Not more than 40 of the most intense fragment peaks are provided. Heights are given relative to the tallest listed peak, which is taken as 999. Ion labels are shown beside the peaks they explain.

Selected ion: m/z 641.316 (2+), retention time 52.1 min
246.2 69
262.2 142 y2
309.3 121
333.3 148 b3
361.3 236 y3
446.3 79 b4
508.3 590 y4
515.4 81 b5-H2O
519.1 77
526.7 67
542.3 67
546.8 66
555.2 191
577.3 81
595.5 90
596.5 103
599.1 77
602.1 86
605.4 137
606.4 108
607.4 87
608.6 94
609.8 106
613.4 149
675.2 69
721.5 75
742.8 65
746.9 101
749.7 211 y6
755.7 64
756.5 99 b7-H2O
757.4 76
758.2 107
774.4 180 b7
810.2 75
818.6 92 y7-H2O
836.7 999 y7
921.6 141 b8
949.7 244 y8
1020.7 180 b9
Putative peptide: GDC(+57.02)ISQLFVSR
Est. probability: 0.99
PTMs: carbamidomethylation on C3 | Calculated mass: 1280.6183 Da | Matched intensity: 59% | Cleavages seen: 6 of 10 | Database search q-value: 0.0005 | Species: Drosophila melanogaster | Observed mass: 1280.617 Da | Order taken from the database: G1-C3, Q6-L7, S10-R11

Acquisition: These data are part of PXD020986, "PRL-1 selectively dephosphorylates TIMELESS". Sampled organism(s): Drosophila melanogaster. Sample conditions: strain: S2; material: cells, immunoprecipitated gel band. The proteins had been digested by trypsin. The instrument in this experiment was LTQ Orbitrap Elite; ions were fragmented by CID. Fragment tolerance: 0.5 m/z.